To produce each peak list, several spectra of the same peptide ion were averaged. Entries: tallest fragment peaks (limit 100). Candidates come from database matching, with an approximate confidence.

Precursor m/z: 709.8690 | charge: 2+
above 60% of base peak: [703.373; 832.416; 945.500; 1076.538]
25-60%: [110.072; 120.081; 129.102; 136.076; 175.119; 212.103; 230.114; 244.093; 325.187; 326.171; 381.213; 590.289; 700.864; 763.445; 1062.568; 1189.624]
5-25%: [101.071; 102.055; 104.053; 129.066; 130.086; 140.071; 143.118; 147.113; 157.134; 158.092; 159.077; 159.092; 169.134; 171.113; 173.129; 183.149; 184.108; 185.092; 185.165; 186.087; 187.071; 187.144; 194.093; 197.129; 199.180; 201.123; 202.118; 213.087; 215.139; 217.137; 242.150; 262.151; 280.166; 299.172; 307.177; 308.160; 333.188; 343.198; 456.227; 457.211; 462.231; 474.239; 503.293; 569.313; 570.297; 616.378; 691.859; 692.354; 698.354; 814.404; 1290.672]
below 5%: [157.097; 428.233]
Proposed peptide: QTLMLELQEASR
Assignment confidence: 99%
Also possible: n/a
Elemental formula: C59H103N17O21S
Share of listed intensity explained: 60%
Bond coverage: 11 of 11
Protein match: Arabinose 5-phosphate isomerase GutQ (gutQ, P17115)
Order not fixed by the main ion series: none
Fragment annotation: 101.071 -> a(1) | 102.055 -> imm(E) | 104.053 -> imm(M) | 158.092 -> y(1)-NH3 | 159.077 -> internal AS | 175.119 -> y(1) | 187.144 -> internal TL-CO | 197.129 -> internal TL-H2O | 202.118 -> a(2) | 212.103 -> b(2)-H2O | 213.087 -> b(2)-NH3 | 215.139 -> internal TL | 230.114 -> b(2) | 242.150 -> internal LQ | 262.151 -> y(2) | 325.187 -> b(3)-H2O | 326.171 -> b(3)-NH3 | 333.188 -> y(3) | 343.198 -> b(3) | 456.227 -> b(4)-H2O | 457.211 -> b(4)-NH3 | 462.231 -> y(4) | 474.239 -> b(4) | 569.313 -> b(5)-H2O | 570.297 -> b(5)-NH3 | 590.289 -> y(5) | 698.354 -> b(6)-H2O | 700.864 -> parent-H2O++ | 703.373 -> y(6) | 814.404 -> y(7)-H2O | 832.416 -> y(7) | 945.500 -> y(8) | 1076.538 -> y(9) | 1189.624 -> y(10) | 1290.672 -> y(11)

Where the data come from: Biological source: Escherichia coli. The fragments were produced by HCD.